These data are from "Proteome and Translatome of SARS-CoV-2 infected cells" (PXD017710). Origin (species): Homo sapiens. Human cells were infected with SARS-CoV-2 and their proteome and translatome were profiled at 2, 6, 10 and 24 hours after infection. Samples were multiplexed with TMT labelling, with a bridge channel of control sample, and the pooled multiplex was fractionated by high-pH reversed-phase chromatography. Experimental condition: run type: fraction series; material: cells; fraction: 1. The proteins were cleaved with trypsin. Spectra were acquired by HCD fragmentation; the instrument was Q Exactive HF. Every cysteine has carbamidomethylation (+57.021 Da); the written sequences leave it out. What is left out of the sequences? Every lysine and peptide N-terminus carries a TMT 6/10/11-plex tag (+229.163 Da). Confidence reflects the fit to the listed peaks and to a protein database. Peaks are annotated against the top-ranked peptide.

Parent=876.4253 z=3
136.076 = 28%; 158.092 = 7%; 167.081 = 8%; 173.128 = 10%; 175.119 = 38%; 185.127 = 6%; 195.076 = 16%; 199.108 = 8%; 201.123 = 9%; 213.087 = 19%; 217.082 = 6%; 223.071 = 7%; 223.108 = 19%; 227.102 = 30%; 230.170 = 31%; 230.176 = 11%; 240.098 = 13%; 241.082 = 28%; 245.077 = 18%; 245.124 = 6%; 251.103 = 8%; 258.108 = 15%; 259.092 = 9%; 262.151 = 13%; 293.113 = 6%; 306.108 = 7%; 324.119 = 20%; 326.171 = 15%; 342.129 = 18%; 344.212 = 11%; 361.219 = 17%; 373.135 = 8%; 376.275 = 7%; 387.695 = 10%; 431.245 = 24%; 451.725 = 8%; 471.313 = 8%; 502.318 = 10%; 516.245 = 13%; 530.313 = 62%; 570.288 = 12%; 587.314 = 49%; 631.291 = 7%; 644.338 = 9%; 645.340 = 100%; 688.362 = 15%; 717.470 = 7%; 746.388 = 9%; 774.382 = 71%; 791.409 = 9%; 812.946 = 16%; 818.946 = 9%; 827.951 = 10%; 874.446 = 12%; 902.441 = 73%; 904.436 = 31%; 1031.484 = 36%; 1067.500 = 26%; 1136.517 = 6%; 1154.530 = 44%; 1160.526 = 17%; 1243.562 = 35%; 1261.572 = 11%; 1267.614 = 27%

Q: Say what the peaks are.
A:
175.119	y1 +R
262.151	y2 +S
361.219	y3 +V
587.314	y5 +PE
688.362	y6 +T
904.436	y8 +ES
1067.500	y9 +Y
1154.530	y10 +S
1267.614	y11 +I
344.212	b1 +N
431.245	b2 +S
530.313	b3 +V
645.340	b4 +D
774.382	b5 +E
902.441	b6 +Q
1031.484	b7 +E
1160.526	b8 +E
1261.572	b9 +T
158.092	y1-NH3
245.124	y2-NH3
570.288	y5-NH3
1136.517	y10-H2O
1243.562	b9-H2O
502.318	a3
746.388	a5
874.446	a6
173.128	internal TV-CO
199.108	internal TP
201.123	internal TV
217.082	internal ES
223.108	internal SY-CO
227.102	internal PE
240.098	internal EQ-H2O
241.082	internal EE-H2O
245.077	internal DE
251.103	internal SY
258.108	internal EQ
259.092	internal EE
293.113	internal YE
326.171	internal PEV
373.135	internal DEQ
136.076	imm Y
230.170	cleaved tag

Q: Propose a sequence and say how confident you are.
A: NSVDEQEETVISYESTPEVSR
Reliability: near certain, 99%